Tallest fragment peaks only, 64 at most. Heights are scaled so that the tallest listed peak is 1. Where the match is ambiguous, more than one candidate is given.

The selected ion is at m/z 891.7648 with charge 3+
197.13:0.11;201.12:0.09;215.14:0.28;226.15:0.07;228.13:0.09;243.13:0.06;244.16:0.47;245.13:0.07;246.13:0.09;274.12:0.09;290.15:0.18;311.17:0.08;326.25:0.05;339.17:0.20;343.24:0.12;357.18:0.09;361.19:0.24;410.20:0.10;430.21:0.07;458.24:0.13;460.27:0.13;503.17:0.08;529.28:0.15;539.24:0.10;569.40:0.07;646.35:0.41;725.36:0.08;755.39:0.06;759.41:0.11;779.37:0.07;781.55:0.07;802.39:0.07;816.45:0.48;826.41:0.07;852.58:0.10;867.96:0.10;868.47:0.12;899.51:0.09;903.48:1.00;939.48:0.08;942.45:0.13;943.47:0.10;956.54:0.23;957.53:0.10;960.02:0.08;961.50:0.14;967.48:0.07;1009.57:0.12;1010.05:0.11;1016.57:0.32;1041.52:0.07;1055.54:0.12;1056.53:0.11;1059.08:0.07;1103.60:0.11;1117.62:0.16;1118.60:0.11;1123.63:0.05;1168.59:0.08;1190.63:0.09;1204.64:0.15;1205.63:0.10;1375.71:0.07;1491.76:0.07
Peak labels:
903.48,y7
816.45,y6
646.35,y4
1016.57,y8
361.19,b4
290.15,b3
1117.62,y9
529.28,b6-H2O
1204.64,y10
460.27,y3
939.48,a9
430.21,b5-H2O
967.48,b9
802.39,b8-H2O
What it could be: {"AAFASVC(cam)LFGTDNDSTISGIWVWR": 0.90}
PTMs: carbamidomethylation on C7
Elemental formula: C121H177N31O36S
Theoretical neutral mass: 2672.2693 Da
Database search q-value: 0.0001
Protein match: Elongation factor 1-gamma (103316711, A0A7M7H607)
Protein positions: 344-367
Organism: Nasonia vitripennis
Precursor neutral mass: 2672.273 Da
Order not shown by the fragments: A1-F3, S5-F9, G10-D14, G19-I20, V22-R24

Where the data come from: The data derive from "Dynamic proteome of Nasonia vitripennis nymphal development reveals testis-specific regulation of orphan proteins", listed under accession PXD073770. The analysed material came from Nasonia vitripennis. Proteolysis was carried out with trypsin. The instrument was Q Exactive HF.